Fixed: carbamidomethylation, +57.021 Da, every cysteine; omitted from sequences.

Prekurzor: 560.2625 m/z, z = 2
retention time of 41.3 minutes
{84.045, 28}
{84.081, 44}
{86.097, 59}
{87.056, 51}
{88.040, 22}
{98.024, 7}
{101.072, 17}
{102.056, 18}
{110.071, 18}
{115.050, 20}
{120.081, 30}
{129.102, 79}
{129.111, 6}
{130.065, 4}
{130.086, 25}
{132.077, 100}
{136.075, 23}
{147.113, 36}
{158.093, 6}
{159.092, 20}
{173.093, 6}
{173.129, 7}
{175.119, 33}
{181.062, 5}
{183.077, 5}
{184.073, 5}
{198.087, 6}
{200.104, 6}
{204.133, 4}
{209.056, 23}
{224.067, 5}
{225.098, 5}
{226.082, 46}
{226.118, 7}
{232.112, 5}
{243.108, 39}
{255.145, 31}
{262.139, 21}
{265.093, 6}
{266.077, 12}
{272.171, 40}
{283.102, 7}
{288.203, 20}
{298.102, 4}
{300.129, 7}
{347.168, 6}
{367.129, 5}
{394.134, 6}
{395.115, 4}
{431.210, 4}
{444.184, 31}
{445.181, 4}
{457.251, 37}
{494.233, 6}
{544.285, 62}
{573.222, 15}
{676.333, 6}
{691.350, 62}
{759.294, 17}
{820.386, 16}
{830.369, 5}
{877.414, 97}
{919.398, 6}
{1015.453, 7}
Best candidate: NQGEFSGQPR (0.99)
Mods: none | Chemical formula: C46H70N16O17 | Error: -0.0 ppm | Explained intensity: 47% | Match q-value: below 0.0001 | Order taken from the database: N1-Q2, G7-Q8
Peak assignments: 175.119 y1, 272.171 y2, 457.251 y4, 544.285 y5, 691.350 y6, 820.386 y7, 877.414 y8, 243.108 b2, 300.129 b3, 158.093 y1-NH3, 255.145 y2-NH3, 494.233 y9-H2O++, 225.098 b2-H2O, 226.082 b2-NH3, 283.102 b3-NH3, 87.056 a1, 226.118 int(QP), 84.045 E-H2O immonium, 101.072 Q immonium, 102.056 E immonium, 120.081 F immonium

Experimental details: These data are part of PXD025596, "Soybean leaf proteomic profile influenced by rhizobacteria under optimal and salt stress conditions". Sample: Glycine max. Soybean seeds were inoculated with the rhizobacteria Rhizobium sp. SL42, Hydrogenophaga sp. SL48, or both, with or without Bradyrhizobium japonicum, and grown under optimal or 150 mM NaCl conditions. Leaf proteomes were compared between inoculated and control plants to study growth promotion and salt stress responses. Leaf protein extracted with a plant total protein kit after methanol/acetone washes, tryptic digestion, shotgun LC-MS/MS on Orbitrap, Mascot search against soybean RefSeq. The sample: material: leaf; setting: growth chamber, vermiculite; time: 28 days after planting. Protease: trypsin. Which instrument? Q Exactive HF.